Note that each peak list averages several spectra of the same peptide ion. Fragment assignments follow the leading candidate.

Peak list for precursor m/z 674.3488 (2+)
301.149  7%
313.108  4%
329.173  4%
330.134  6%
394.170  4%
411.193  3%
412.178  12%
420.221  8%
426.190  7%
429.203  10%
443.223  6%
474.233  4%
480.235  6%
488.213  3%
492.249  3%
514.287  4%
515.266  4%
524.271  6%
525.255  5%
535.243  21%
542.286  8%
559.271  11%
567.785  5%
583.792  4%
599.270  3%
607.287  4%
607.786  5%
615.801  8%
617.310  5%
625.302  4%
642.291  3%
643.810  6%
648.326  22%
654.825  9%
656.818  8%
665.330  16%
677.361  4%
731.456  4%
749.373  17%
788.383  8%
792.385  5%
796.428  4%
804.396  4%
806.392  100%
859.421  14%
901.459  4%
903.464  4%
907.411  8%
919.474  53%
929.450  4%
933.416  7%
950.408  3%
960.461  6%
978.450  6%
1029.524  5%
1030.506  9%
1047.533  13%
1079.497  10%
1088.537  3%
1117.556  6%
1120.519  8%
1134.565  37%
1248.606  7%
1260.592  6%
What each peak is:
- y3, 420.221
- y4, 535.243
- y5, 648.326
- y6, 749.373
- y7, 806.392
- y8, 919.474
- y9, 1047.533
- y9++, 524.271
- y10, 1134.565
- y10++, 567.785
- y11, 1248.606
- b3, 301.149
- b4, 429.203
- b5, 542.286
- y7-H2O, 788.383
- y8-H2O, 901.459
- y9-H2O, 1029.524
- y9-NH3, 1030.506
- y9-H2O++, 515.266
- y10-NH3++, 559.271
- y11-H2O++, 615.801
- b4-H2O, 411.193
- b4-NH3, 412.178
- b5-NH3, 525.255
- a5, 514.287
- precursor-H2O++, 665.330
- int SQL, 329.173
- int NSQ, 330.134
- int NSQL, 443.223
What it could be:
1. VNSQLGTIDSWK (99%)
Chemical formula: C59H94N16O20
Monoisotopic mass: 1346.6830 Da
Bonds covered: 9 of 11

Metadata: The sample analysed here came from Zea mays. Peptides were fragmented with CID.